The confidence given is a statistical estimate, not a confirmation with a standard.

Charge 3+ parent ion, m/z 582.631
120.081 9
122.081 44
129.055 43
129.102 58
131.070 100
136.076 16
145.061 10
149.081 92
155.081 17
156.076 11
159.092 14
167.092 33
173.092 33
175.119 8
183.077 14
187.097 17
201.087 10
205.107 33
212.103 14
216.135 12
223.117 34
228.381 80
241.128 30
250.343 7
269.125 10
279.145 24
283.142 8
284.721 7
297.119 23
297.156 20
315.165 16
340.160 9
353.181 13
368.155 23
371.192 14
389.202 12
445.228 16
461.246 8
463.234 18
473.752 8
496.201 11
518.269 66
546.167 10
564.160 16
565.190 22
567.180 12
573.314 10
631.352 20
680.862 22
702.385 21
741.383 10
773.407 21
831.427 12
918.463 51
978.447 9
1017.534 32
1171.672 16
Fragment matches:
175.119,y1 +R
461.246,y4 +QGT
518.269,y5 +G
631.352,y6 +L
702.385,y7 +A
831.427,y8 +E
918.463,y9 +S
1017.534,y10 +V
573.314,y11++ +K
680.862,y14++ +AGS
773.407,y17++ +GGA
201.087,b2 +EA
183.077,b2-H2O
297.119,b4-H2O
368.155,b5-H2O
173.092,a2
371.192,int. EALG
What it could be:
* EAGGAAGSKVSEALGQGTR | 0.99
Chemical formula: C70H120N24O28; Calculated mass: 1744.8704 Da; Cleavages seen: 11 of 18

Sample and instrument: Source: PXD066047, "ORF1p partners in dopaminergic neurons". The study covers Homo sapiens and Mus musculus. The study identifies protein partners of endogenous LINE-1 ORF1p in differentiated dopaminergic neurons (human LUHMES and mouse MN9D) by immunoprecipitation with ORF1p antibodies versus rabbit IgG control, followed by quantitative LC-MS/MS. Recorded for this sample: material: differentiated dopaminergic neurons. Digestion protease: trypsin. Which instrument and fragmentation? Orbitrap Exploris 480 and HCD.